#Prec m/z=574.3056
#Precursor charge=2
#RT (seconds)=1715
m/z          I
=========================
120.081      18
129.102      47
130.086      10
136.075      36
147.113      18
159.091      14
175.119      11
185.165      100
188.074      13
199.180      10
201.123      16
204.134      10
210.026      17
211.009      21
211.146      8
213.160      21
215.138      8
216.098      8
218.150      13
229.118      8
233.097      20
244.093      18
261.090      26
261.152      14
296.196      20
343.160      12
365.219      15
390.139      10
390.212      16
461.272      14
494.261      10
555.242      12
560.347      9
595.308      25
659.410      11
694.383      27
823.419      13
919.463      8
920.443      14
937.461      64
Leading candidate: MEEVVVSLNK (secure, 99%)
Molecular formula: C49H86N12O17S
Theoretical neutral mass: 1146.5955 Da
Intensity explained: 23%
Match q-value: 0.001
Order not shown by the fragments: M1-E2, S7-L8
Ion assignments: y1-H2O 129.10 | b2 261.09 | a2 233.10 | y1 147.11 | y2 261.15 | y4 461.27 | y6 659.41 | b3 390.14 | y1-NH3 130.09 | y5 560.35

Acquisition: Sample conditions: organism: Plasmodium falciparum. The peptides come from proteins digested with trypsin. Peptides were fragmented with HCD.